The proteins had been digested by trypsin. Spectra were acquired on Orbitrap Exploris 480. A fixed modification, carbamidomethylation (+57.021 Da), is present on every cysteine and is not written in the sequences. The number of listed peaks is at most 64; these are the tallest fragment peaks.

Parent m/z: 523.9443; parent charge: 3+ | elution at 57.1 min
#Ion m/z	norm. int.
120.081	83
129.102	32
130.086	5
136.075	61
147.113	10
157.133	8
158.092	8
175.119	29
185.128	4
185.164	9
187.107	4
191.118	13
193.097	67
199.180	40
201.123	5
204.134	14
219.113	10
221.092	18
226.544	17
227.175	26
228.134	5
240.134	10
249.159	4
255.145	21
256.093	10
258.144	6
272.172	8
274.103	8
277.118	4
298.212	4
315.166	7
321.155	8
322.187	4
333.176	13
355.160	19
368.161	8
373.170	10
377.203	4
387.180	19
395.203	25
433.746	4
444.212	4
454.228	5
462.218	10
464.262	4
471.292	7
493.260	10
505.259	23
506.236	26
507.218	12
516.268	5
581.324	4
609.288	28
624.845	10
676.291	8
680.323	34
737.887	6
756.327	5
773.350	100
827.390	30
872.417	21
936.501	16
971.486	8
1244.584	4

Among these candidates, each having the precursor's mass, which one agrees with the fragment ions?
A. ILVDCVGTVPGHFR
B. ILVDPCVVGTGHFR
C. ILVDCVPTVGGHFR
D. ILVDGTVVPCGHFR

The answer is ILVDGTVVPCGHFR, option D. The b and y ions that match come to 5 for A, 5 for B, 5 for C and 10 for D.

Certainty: secure, 99%
Annotated peaks: 120.08 -> F immonium | 158.09 -> y1-NH3 | 175.12 -> y1 | 199.18 -> a2 | 227.18 -> b2 | 240.13 -> internal GTV-H2O | 256.09 -> internal DGT-H2O | 258.14 -> internal GTV | 274.10 -> internal DGT | 322.19 -> y2 | 373.17 -> internal VDGT | 387.18 -> y6²⁺ | 516.27 -> y4 | 581.32 -> b6-H2O | 676.29 -> y5 | 756.33 -> y6-NH3 | 773.35 -> y6 | 872.42 -> y7 | 971.49 -> y8 | 1244.58 -> y11